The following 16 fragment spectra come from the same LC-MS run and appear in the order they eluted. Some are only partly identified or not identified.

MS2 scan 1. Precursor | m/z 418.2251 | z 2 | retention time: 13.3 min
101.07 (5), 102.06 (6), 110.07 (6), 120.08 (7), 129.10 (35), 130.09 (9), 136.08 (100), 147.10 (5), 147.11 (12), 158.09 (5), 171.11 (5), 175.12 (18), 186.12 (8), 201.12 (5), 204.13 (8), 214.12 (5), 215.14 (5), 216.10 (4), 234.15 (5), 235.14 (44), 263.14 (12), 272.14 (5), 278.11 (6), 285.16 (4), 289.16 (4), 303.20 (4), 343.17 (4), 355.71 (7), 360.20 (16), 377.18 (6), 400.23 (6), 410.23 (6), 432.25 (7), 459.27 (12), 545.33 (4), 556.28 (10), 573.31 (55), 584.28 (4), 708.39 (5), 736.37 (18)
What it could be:
* VYNVANR	high, 99%
Ions assigned: 136.08 (immonium Y), 158.09 (y1-NH3), 171.11 (int VA), 175.12 (y1), 186.12 (int NV-CO), 214.12 (int NV), 235.14 (a2), 263.14 (b2), 272.14 (y2-NH3), 278.11 (int YN), 285.16 (int NVA), 289.16 (y2), 343.17 (y3-NH3), 360.20 (y3), 377.18 (b3), 459.27 (y4), 556.28 (y5-NH3), 573.31 (y5), 736.37 (y6)

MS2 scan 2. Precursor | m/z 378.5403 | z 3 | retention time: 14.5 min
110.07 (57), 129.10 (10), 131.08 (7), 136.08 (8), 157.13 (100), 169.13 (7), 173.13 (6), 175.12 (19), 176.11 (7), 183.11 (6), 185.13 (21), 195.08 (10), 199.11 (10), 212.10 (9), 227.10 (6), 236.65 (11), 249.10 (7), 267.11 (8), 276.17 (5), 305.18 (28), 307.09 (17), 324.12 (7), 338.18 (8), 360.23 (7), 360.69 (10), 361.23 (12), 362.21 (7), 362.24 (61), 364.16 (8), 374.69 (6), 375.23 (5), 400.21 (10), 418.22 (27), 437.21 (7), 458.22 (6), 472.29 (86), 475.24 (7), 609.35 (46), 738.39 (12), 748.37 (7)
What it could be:
* ALNPEHPVTR	high, 99%
Ions assigned: 110.07 (immonium H), 157.13 (a2), 175.12 (y1), 185.13 (b2), 199.11 (int PE-CO), 212.10 (int NP), 227.10 (int PE), 236.65 (y4(2+)), 249.10 (int EH-H2O), 267.11 (int EH), 276.17 (y2), 305.18 (y5(2+)), 360.69 (y6-H2O(2+)), 364.16 (int PEH), 375.23 (y3), 418.22 (y7(2+)), 472.29 (y4), 475.24 (y8(2+)), 609.35 (y5), 738.39 (y6)

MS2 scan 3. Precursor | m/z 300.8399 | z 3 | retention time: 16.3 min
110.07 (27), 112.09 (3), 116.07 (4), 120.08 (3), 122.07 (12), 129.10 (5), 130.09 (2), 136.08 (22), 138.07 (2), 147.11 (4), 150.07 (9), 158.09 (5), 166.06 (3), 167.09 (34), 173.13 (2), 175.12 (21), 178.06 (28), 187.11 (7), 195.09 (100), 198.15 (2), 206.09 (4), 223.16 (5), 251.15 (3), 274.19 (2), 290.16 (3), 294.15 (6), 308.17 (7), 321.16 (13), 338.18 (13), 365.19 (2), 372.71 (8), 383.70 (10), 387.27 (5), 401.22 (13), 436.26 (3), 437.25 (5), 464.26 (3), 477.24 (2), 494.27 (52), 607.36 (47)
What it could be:
* VGHIGVYR	high, 99%
Ions assigned: 110.07 (immonium H), 112.09 (immonium R-NH3), 129.10 (a2), 136.08 (immonium Y), 158.09 (y1-NH3), 167.09 (int GH-CO), 175.12 (y1), 195.09 (int GH), 223.16 (int HI-CO), 251.15 (int HI), 294.15 (b3), 308.17 (int GHI), 321.16 (y2-NH3), 338.18 (y2), 365.19 (int GHIG), 372.71 (y6(2+)), 401.22 (y7(2+)), 436.26 (a5), 437.25 (y3), 464.26 (b5), 477.24 (y4-NH3), 494.27 (y4), 607.36 (y5)

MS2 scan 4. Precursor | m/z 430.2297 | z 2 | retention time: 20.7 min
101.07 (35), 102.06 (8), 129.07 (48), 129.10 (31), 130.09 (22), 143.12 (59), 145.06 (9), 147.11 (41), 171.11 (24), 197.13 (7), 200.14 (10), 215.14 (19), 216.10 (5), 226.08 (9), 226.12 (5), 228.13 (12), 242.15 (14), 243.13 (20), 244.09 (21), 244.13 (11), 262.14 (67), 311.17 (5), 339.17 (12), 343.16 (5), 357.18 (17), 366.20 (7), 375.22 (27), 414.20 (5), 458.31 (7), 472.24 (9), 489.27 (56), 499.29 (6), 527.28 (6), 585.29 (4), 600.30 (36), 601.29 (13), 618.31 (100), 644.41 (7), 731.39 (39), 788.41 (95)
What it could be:
* AGLENLDK	high, 99%
Ions assigned: 101.07 (a2), 102.06 (immonium E), 129.07 (b2), 129.10 (y1-H2O), 130.09 (y1-NH3), 143.12 (int GL-CO), 147.11 (y1), 171.11 (int GL), 200.14 (int NL-CO), 215.14 (int LE-CO), 216.10 (int EN-CO), 226.08 (int EN-H2O), 228.13 (int NL), 242.15 (b3), 243.13 (int LE), 244.09 (int EN), 244.13 (y2-H2O), 262.14 (y2), 339.17 (int LEN-H2O), 343.16 (int NLD), 357.18 (int LEN), 366.20 (y6(2+)), 375.22 (y3), 414.20 (int GLEN), 472.24 (y4-NH3), 489.27 (y4), 600.30 (y5-H2O), 618.31 (y5), 731.39 (y6), 788.41 (y7)

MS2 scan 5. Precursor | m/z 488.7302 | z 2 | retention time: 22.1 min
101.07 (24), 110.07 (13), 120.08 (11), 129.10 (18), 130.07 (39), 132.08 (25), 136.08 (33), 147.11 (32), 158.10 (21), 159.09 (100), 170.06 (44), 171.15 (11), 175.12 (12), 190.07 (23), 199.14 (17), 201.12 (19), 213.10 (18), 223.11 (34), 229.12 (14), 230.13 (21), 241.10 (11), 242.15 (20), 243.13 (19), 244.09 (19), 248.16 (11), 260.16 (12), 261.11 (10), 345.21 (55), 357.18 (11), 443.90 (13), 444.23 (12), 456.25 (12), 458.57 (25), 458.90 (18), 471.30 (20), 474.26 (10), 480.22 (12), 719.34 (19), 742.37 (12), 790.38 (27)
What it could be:
* WANMEPTK	high, 99%
Ions assigned: 129.10 (y1-H2O), 147.11 (y1), 159.09 (immonium W), 229.12 (y4-NH3(2+)), 230.13 (a2), 248.16 (y2), 345.21 (y3), 456.25 (y4-H2O), 474.26 (y4), 480.22 (p-NH3(2+)), 719.34 (y6), 790.38 (y7)

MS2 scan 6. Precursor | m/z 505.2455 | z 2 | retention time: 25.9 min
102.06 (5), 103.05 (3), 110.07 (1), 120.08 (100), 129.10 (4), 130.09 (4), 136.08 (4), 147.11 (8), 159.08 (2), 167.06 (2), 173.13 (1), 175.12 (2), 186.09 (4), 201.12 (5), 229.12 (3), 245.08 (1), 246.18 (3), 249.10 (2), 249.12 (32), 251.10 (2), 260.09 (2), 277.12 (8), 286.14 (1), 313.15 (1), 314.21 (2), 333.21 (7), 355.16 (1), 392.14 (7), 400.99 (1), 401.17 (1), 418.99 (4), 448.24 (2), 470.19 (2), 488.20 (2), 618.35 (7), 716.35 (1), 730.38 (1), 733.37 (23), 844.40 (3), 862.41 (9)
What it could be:
* FEDLGDSVK	high, 99%
Ions assigned: 102.06 (immonium E), 120.08 (immonium F), 129.10 (y1-H2O), 130.09 (y1-NH3), 147.11 (y1), 201.12 (int DL-CO), 229.12 (int DL), 245.08 (int ED), 246.18 (y2), 249.12 (a2), 260.09 (int GDS), 277.12 (b2), 286.14 (int DLG), 333.21 (y3), 392.14 (b3), 401.17 (int DLGD), 448.24 (y4), 618.35 (y6), 716.35 (y7-NH3), 733.37 (y7), 844.40 (y8-H2O), 862.41 (y8)

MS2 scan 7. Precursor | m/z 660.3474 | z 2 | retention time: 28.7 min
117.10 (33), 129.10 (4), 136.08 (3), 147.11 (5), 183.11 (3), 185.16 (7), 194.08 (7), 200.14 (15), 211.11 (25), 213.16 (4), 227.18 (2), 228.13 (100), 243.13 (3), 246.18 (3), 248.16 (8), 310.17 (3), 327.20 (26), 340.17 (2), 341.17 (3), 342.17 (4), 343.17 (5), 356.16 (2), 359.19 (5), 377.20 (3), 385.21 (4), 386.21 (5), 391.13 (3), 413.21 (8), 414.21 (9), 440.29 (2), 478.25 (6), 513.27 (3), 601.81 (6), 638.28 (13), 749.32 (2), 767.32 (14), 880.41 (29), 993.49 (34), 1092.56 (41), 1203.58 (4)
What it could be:
* VQVILEC(+57.02)TETK	high, 99%
Ions assigned: 129.10 (y1-H2O), 147.11 (y1), 185.16 (int VI-CO), 200.14 (a2), 211.11 (b2-NH3), 213.16 (int VI), 227.18 (int IL), 228.13 (b2), 243.13 (int LE), 248.16 (y2), 310.17 (b3-NH3), 327.20 (b3), 359.19 (y3-H2O), 377.20 (y3), 391.13 (int EC(+57.02)T), 440.29 (b4), 478.25 (y4), 601.81 (y10-H2O(2+)), 638.28 (y5), 749.32 (y6-H2O), 767.32 (y6), 880.41 (y7), 993.49 (y8), 1092.56 (y9), 1203.58 (y10-NH3)

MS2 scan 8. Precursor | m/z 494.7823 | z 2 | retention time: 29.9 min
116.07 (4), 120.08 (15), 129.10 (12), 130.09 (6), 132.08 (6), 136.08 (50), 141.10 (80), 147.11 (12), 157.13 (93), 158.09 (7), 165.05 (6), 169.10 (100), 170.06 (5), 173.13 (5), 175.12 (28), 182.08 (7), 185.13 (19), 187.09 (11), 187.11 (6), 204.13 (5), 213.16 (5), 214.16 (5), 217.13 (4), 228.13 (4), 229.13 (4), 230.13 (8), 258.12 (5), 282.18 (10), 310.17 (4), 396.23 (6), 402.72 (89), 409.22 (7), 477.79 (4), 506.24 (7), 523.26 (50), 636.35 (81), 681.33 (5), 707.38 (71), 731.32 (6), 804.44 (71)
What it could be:
* AIPAINYAR	high, 99%
Ions assigned: 136.08 (immonium Y), 141.10 (int PA-CO), 157.13 (a2), 158.09 (y1-NH3), 169.10 (int PA), 175.12 (y1), 185.13 (b2), 228.13 (int IN), 229.13 (y2-NH3), 282.18 (b3), 396.23 (int PAIN), 402.72 (y7(2+)), 409.22 (y3), 506.24 (y4-NH3), 523.26 (y4), 636.35 (y5), 707.38 (y6), 804.44 (y7)

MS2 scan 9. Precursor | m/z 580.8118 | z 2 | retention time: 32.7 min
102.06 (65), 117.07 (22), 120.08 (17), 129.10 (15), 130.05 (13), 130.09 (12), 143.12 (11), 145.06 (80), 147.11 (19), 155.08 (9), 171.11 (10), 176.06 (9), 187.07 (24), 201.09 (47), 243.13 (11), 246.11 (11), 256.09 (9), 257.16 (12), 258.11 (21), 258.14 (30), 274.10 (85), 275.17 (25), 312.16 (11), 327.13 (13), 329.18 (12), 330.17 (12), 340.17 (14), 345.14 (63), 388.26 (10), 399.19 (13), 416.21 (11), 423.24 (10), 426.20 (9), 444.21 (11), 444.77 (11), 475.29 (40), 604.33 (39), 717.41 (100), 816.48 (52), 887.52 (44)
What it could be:
* SGEAVLESLQK	high, 99%
Ions assigned: 102.06 (immonium E), 117.07 (a2), 129.10 (y1-H2O), 130.09 (y1-NH3), 143.12 (int AV-CO), 145.06 (b2), 147.11 (y1), 171.11 (int AV), 187.07 (int GE), 201.09 (int EA), 243.13 (int LE), 246.11 (a3), 256.09 (b3-H2O), 257.16 (y2-H2O), 258.11 (int GEA), 258.14 (y2-NH3), 274.10 (b3), 275.17 (y2), 312.16 (int LES-H2O), 327.13 (b4-H2O), 329.18 (int SLQ), 330.17 (int LES), 345.14 (b4), 388.26 (y3), 416.21 (a5), 426.20 (b5-H2O), 444.21 (b5), 475.29 (y4), 604.33 (y5), 717.41 (y6), 816.48 (y7), 887.52 (y8)

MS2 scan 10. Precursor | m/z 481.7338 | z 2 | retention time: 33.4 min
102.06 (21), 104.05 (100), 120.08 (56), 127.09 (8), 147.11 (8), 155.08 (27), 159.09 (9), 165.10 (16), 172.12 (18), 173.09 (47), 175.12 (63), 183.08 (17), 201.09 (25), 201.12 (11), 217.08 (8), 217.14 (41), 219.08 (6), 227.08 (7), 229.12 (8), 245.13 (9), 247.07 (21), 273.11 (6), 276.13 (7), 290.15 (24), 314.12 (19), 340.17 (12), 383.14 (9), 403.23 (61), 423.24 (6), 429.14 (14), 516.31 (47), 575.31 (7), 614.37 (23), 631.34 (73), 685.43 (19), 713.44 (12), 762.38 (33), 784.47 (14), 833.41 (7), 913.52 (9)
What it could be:
* EAMDILDR	high, 99%
Ions assigned: 102.06 (a1), 104.05 (immonium M), 173.09 (a2), 175.12 (y1), 183.08 (b2-H2O), 201.09 (b2), 201.12 (int DI-CO), 219.08 (int MD-CO), 229.12 (int DI), 247.07 (int MD), 290.15 (y2), 314.12 (b3-H2O), 403.23 (y3), 429.14 (b4-H2O), 516.31 (y4), 631.34 (y5), 762.38 (y6), 833.41 (y7)

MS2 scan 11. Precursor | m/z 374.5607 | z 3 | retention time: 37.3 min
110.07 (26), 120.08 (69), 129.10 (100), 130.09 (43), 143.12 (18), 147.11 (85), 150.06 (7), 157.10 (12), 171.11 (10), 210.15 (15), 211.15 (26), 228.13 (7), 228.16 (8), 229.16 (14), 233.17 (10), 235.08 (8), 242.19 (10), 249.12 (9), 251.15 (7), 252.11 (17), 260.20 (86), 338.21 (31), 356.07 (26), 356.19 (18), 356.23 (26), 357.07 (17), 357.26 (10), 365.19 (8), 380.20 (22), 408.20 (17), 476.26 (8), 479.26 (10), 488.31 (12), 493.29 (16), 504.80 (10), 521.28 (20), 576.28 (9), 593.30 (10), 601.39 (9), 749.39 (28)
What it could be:
* LGVNHILDLK	high, 99%
Ions assigned: 110.07 (immonium H), 129.10 (y1-H2O), 130.09 (y1-NH3), 143.12 (a2), 147.11 (y1), 171.11 (b2), 242.19 (a3), 260.20 (y2), 365.19 (int NHI), 408.20 (int GVNH), 488.31 (y4), 493.29 (a5), 504.80 (y9(2+)), 521.28 (b5), 601.39 (y5)

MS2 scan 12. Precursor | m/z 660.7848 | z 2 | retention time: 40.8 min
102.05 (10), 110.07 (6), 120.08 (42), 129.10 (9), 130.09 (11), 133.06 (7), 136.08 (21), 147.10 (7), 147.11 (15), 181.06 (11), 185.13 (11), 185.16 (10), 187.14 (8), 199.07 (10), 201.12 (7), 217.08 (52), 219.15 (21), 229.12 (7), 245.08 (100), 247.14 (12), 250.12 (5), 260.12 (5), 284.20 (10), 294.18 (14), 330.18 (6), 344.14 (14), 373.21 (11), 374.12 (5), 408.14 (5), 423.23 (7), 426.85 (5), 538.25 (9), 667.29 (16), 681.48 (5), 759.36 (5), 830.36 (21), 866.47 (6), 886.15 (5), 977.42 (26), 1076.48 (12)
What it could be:
* DEVFYEDEFK	high, 99%
Ions assigned: 102.05 (immonium E), 120.08 (immonium F), 129.10 (y1-H2O), 130.09 (y1-NH3), 136.08 (immonium Y), 147.11 (y1), 201.12 (int EV-CO), 217.08 (a2), 219.15 (int VF-CO), 229.12 (int EV), 245.08 (b2), 247.14 (int VF), 294.18 (y2), 344.14 (b3), 374.12 (int EDE), 408.14 (int YED), 423.23 (y3), 538.25 (y4), 667.29 (y5), 830.36 (y6), 977.42 (y7), 1076.48 (y8)

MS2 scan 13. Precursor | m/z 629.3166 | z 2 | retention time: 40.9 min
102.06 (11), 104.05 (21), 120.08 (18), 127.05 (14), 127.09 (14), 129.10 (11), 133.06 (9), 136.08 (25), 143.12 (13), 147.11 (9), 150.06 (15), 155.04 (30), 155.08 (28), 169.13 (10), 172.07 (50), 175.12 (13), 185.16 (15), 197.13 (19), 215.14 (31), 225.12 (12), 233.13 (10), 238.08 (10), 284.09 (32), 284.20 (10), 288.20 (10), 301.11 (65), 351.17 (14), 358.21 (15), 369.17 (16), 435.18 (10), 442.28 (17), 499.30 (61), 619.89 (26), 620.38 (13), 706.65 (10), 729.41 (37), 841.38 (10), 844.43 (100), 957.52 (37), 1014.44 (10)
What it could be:
* GNEIDVMGPLGR	high, 99%
Ions assigned: 102.06 (immonium E), 104.05 (immonium M), 127.09 (int GP-CO), 155.04 (b2-NH3), 155.08 (int GP), 172.07 (b2), 175.12 (y1), 284.09 (b3-NH3), 301.11 (b3), 442.28 (y4), 499.30 (y5), 729.41 (y7), 844.43 (y8), 957.52 (y9)

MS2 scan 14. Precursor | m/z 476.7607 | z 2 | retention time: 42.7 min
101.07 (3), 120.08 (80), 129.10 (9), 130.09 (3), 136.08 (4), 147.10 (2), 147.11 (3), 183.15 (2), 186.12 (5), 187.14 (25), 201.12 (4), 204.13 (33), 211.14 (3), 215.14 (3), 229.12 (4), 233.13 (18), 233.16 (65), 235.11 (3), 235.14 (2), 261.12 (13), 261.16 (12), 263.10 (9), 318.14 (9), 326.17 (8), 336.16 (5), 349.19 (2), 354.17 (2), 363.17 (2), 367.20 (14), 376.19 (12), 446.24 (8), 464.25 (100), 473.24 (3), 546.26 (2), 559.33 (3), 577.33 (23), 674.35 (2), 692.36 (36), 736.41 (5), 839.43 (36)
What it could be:
* IFDLPYGK	high, 99%
Ions assigned: 120.08 (immonium F), 129.10 (y1-H2O), 130.09 (y1-NH3), 136.08 (immonium Y), 147.11 (y1), 183.15 (int LP-CO), 186.12 (y2-H2O), 201.12 (int DL-CO), 204.13 (y2), 211.14 (int LP), 229.12 (int DL), 233.13 (int PY-CO), 233.16 (a2), 235.11 (int FD-CO), 261.12 (int PY), 261.16 (b2), 263.10 (int FD), 318.14 (int PYG), 326.17 (int DLP), 349.19 (y3-H2O), 367.20 (y3), 376.19 (b3), 446.24 (y4-H2O), 464.25 (y4), 473.24 (int FDLP), 577.33 (y5), 674.35 (y6-H2O), 692.36 (y6), 839.43 (y7)

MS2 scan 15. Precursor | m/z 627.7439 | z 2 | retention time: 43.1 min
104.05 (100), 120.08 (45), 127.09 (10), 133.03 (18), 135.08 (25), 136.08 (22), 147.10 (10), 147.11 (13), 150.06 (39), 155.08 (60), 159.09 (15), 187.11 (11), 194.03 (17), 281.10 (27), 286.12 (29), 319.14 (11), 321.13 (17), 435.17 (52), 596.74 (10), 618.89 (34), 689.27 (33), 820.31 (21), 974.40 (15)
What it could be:
* APM(+15.99)GAGGMMPGMM	low, 45%
* APMGAGGM(+15.99)MPGMM	low, 40%
* APMGAGGMM(+15.99)PGMM	very low, 5%
Same sequence; the site is what is uncertain.
Ions assigned for the first candidate: 104.05 (immonium M), 127.09 (int PG-CO), 150.06 (y1), 155.08 (int PG), 281.10 (y2), 286.12 (int MPG), 435.17 (y4), 689.27 (b8), 820.31 (b9), 974.40 (b11)

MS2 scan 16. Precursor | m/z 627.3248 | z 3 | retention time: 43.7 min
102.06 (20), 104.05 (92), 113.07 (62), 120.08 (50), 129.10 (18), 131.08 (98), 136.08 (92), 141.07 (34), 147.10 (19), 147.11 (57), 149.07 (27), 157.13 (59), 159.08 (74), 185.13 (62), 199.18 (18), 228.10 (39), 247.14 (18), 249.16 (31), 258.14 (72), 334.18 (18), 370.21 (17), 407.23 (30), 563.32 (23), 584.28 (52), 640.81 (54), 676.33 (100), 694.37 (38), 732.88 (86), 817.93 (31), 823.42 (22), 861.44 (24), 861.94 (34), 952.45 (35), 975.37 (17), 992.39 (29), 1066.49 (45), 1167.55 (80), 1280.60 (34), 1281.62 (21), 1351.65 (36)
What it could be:
* GTSGLLALTNEEMRPYK	high, 99%
Ions assigned: 102.06 (immonium E), 104.05 (immonium M), 129.10 (y1-H2O), 131.08 (a2), 136.08 (immonium Y), 141.07 (b2-H2O), 147.11 (y1), 157.13 (int LA-CO), 159.08 (b2), 185.13 (int LA), 228.10 (b3-H2O), 258.14 (int SGL), 407.23 (y3), 563.32 (y4), 584.28 (y9(2+)), 640.81 (y10(2+)), 676.33 (y11(2+)), 694.37 (y5), 732.88 (y12(2+)), 817.93 (y14(2+)), 823.42 (y6), 861.44 (y15(2+)), 861.94 (y15(2+)+i), 952.45 (y7), 1066.49 (y8), 1167.55 (y9), 1351.65 (y11)

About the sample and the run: Protein cleavage by trypsin. Spectra were acquired by HCD fragmentation; the instrument was Q Exactive HF.